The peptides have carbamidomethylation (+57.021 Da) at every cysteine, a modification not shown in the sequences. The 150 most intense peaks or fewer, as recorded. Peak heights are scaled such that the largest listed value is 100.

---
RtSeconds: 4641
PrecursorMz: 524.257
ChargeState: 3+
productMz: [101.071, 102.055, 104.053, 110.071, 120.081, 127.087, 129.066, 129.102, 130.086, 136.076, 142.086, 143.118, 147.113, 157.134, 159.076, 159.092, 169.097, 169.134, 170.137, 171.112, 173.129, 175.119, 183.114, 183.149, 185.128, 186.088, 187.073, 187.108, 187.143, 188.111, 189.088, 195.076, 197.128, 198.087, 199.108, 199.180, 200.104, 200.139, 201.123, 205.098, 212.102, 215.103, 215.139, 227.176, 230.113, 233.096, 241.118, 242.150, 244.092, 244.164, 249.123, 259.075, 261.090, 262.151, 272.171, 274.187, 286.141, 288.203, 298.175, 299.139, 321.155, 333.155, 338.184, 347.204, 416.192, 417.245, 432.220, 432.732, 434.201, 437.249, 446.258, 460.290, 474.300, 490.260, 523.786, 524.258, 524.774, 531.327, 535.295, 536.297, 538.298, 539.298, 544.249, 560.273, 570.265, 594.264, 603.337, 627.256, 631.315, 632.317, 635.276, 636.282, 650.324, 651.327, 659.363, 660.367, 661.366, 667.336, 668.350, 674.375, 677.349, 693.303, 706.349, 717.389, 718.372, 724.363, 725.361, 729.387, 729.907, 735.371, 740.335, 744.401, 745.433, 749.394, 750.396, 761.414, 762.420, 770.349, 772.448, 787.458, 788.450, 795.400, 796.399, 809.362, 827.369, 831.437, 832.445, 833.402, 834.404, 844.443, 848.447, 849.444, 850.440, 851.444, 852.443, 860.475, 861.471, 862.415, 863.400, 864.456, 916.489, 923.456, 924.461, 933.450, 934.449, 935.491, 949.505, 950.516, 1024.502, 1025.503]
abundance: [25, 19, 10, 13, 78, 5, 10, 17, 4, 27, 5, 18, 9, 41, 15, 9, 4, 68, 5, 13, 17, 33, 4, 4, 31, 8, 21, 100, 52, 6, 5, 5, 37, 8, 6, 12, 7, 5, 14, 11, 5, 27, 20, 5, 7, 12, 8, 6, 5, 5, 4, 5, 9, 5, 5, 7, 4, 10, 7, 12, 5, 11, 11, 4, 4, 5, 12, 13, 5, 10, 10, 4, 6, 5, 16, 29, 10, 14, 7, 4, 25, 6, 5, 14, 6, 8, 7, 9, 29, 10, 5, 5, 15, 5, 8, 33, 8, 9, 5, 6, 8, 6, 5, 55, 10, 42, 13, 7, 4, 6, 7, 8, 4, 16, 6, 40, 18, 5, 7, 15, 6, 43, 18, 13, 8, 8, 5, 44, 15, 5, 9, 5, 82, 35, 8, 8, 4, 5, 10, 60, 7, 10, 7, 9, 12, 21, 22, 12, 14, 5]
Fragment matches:
- 175.12: y1 +R
- 338.18: y2 +Y
- 437.25: y3 +V
- 538.30: y4 +T
- 667.34: y5 +E
- 724.36: y6 +G
- 795.40: y7 +A
- 923.46: y8 +Q
- 1024.50: y9 +T
- 215.10: b2 +DV
- 321.16: y2-NH3
- 706.35: y6-H2O
- 187.11: a2
- 524.26: p³⁺
- 333.16: internal FGQ
- 432.22: internal VFGQ
- 434.20: internal FGQT
- 101.07: imm Q
- 102.06: imm E
- 120.08: imm F
- 136.08: imm Y
- 188.11: a2 13C
- 539.30: y4 13C
- 725.36: y6 13C
- 796.40: y7 13C
- 924.46: y8 13C
- 1025.50: y9 13C
Best match: DVFGQTQAGETVYR (prob. 99%)
Formula: C68H103N19O24
Calculated mass: 1569.7423 Da
Share of listed intensity explained: 28%
Precursor neutral mass: 1569.749 Da
Residues the ladder does not order: D1-V2, F3-Q5

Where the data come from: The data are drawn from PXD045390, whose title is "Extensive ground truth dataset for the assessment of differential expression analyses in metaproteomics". Digest: trypsin. Instrument and fragmentation method: Orbitrap Exploris 480, HCD.